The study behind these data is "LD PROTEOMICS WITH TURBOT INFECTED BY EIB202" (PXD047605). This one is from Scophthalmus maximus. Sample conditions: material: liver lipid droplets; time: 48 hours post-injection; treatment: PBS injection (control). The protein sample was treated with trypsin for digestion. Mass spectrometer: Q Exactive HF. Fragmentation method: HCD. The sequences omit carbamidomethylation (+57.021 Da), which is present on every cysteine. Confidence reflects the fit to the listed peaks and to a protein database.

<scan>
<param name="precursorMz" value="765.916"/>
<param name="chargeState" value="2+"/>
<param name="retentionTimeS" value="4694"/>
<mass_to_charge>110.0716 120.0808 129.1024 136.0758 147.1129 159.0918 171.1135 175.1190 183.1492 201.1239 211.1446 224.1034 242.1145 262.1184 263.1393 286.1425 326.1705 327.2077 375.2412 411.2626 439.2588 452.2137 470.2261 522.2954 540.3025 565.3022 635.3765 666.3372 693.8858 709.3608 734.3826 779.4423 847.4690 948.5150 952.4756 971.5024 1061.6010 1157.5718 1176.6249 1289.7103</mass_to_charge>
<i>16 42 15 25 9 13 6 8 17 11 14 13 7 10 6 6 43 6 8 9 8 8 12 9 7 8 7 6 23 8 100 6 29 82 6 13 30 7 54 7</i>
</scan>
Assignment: GSPLDITLPFDLSR
Certainty: almost certain, 99%
Mods: none
Intensity explained: 75%
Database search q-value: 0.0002
Neutral mass: 1529.817 Da
Annotated peaks: 120.0808 -> F immonium | 175.1190 -> y1 | 183.1492 -> internal PL-CO | 201.1239 -> internal LS | 211.1446 -> internal PL | 224.1034 -> b3-H2O | 242.1145 -> b3 | 326.1705 -> internal PLD | 439.2588 -> internal PLDI | 452.2137 -> b5-H2O | 470.2261 -> b5 | 522.2954 -> y9-H2O++ | 540.3025 -> internal PLDIT | 565.3022 -> b6-H2O | 693.8858 -> y12++ | 734.3826 -> y6 | 847.4690 -> y7 | 948.5150 -> y8 | 1061.6010 -> y9 | 1176.6249 -> y10 | 1289.7103 -> y11